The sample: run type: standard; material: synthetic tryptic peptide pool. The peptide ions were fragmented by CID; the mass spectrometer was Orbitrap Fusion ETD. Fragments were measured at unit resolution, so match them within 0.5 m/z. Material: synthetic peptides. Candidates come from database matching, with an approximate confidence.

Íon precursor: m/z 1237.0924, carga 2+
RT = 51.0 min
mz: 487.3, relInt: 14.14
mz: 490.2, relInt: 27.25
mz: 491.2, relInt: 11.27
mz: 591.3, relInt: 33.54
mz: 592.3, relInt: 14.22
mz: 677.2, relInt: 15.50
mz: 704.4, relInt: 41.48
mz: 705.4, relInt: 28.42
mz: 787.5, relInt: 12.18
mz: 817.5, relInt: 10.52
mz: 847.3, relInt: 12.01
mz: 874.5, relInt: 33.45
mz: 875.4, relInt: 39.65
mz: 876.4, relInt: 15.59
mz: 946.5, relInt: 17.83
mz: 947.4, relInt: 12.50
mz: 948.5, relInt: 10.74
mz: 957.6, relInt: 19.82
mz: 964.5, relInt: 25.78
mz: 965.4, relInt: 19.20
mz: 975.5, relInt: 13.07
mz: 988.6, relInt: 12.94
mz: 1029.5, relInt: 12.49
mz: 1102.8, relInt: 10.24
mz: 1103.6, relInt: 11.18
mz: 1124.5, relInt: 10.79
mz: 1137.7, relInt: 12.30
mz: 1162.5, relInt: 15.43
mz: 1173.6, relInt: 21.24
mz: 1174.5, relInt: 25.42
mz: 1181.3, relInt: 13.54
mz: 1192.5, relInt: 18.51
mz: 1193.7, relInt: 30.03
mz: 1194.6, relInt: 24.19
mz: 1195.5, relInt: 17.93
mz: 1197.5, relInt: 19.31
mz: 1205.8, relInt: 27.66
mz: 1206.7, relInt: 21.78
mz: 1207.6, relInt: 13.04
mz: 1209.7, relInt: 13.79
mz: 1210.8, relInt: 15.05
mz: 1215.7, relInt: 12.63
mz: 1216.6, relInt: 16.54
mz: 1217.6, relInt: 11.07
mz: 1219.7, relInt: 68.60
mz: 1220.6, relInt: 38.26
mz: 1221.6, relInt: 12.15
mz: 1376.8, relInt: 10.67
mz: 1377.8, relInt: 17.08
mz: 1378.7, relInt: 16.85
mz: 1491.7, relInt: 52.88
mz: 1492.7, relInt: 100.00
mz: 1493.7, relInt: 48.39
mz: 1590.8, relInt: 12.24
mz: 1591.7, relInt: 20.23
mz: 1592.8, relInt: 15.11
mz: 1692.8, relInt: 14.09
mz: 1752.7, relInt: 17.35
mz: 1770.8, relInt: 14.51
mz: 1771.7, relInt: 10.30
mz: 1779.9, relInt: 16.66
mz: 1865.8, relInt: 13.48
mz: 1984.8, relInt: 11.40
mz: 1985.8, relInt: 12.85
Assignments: 490.2 y4, 591.3 y5 +T, 704.4 y6 +L, 817.5 y7 +L, 874.5 y8 +G, 1216.6 y11 +NDL, 1376.8 y12 +C(cam), 1491.7 y13 +D, 1590.8 y14 +V, 1193.7 y21(2+), 677.2 b6-H2O, 964.5 b9-H2O, 1752.7 b16-NH3, 1865.8 b17-NH3, 491.2 y4 iso1, 592.3 y5 iso1, 965.4 b9-H2O iso1, 1217.6 y11 iso1
Interpretation: SIYMEASTVDC(cam)NDLGLLTFPAR 99%
Calculated mass: 2472.1665 Da
Mass error: +1.5 ppm
Bonds covered: 10 of 21
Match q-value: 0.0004